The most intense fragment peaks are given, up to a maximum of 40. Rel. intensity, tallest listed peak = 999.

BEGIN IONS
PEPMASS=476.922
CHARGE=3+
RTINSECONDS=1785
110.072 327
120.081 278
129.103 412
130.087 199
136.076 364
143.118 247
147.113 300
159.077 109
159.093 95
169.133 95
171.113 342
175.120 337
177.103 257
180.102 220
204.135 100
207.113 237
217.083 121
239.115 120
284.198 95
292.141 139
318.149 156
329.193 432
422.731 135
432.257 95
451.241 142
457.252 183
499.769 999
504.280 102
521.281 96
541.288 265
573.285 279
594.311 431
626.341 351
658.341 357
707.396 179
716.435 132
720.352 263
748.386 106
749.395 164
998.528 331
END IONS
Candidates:
  IGIM[Oxidation]PGHIHQPGR, probability 99%
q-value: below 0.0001
Precursor neutral mass: 1427.744 Da
Residues the ladder does not order: P11-G12
Ion assignments: 499.77 [y9 2+], 329.19 [y3], 594.31 [y5], 658.34 [y12 2+], 626.34 [y12-CH4SO 2+], 171.11 [b2], 175.12 [y1], 998.53 [y9], 110.07 [immonium H], 573.29 [y10 2+], 541.29 [y10-CH4SO 2+], 143.12 [a2], 457.25 [y4], 707.40 [y6], 318.15 [internal GIM[Oxidation]], 451.24 [y8 2+], 292.14 [internal PGH], 422.73 [y7 2+], 284.20 [b3]

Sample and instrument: The digesting enzyme was trypsin. Acquisition details: instrument Q Exactive HF-X, fragmentation HCD.